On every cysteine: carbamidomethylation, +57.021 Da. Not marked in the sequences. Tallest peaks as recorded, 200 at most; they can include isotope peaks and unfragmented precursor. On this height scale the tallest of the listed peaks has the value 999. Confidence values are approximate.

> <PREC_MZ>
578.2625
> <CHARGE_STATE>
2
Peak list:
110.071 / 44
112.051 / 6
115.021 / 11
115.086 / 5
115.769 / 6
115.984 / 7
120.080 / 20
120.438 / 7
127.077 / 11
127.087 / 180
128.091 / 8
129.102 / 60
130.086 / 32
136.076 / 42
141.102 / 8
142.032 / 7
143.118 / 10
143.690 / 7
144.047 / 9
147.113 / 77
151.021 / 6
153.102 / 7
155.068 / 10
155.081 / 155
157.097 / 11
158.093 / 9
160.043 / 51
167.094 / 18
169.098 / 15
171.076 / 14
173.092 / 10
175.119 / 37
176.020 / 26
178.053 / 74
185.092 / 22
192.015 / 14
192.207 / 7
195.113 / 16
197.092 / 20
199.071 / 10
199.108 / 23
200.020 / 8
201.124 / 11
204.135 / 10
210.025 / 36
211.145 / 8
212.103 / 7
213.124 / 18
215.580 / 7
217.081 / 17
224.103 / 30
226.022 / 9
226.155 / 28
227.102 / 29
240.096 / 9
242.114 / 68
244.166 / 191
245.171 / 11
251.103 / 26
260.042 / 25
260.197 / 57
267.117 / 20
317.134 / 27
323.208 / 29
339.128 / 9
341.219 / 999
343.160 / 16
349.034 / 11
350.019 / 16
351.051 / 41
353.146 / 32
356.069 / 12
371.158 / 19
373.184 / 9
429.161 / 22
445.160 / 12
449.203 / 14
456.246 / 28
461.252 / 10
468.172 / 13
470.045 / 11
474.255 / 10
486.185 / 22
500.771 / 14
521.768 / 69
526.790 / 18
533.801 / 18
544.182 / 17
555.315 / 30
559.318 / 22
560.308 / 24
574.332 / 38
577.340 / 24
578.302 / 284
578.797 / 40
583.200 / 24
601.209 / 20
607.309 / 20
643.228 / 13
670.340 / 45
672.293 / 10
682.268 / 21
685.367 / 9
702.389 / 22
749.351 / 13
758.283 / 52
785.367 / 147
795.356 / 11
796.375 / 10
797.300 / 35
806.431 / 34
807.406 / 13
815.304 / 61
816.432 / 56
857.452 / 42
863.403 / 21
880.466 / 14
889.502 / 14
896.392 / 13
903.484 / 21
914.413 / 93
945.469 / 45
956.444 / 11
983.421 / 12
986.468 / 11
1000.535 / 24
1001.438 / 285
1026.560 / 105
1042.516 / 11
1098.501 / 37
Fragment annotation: 147.113 [y1] | 244.166 [y2] | 341.219 [y3] | 456.246 [y4] | 555.315 [y5] | 670.340 [y6] | 785.367 [y7] | 914.413 [y8] | 1001.438 [y9] | 1098.501 [y10] | 155.081 [b2] | 242.114 [b3] | 371.158 [b4] | 486.185 [b5] | 601.209 [b6] | 815.304 [b8] | 129.102 [y1-H2O] | 130.086 [y1-NH3] | 226.155 [y2-H2O] | 323.208 [y3-H2O] | 896.392 [y8-H2O] | 983.421 [y9-H2O] | 224.103 [b3-H2O] | 353.146 [b4-H2O] | 468.172 [b5-H2O] | 583.200 [b6-H2O] | 682.268 [b7-H2O] | 797.300 [b8-H2O] | 127.087 [a2] | 343.160 [a4] | 157.097 [internal PS-CO] | 185.092 [internal PS] | 195.113 [internal PP] | 199.071 [internal SE-H2O] | 217.081 [internal SE] | 429.161 [internal PSED] | 445.160 [internal DDVD] | 128.091 [a2 M+1] | 245.171 [y2 M+1]
Leading candidate: GPSEDDVDPPK (99%)
Chemical formula: C48H74N12O21 | Theoretical neutral mass: 1154.5091 Da | Mass error: +1.1 ppm | Intensity explained: 58% | Bond coverage: 10 of 10 | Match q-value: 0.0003 | Protein match: Nucleolar RNA helicase 2 (Ddx21, Q9JIK5) | Protein positions: 62-72 | Species: Mus musculus

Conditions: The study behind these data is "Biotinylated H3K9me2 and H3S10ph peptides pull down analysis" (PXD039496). Source species: Mus musculus. Conditions of this sample: strain: EGFP-SSC cell line; material: spermatogonial stem cell lysate; treatment: H3K9me2 peptide bait; time: 48 h differentiation co-culture; extract: biotin-streptavidin peptide pull-down, on-bead digest. Proteolysis: trypsin. Instrument of acquisition: Orbitrap Fusion Lumos. Fragment peaks have been charge-reduced to 1+ wherever their charge could be determined.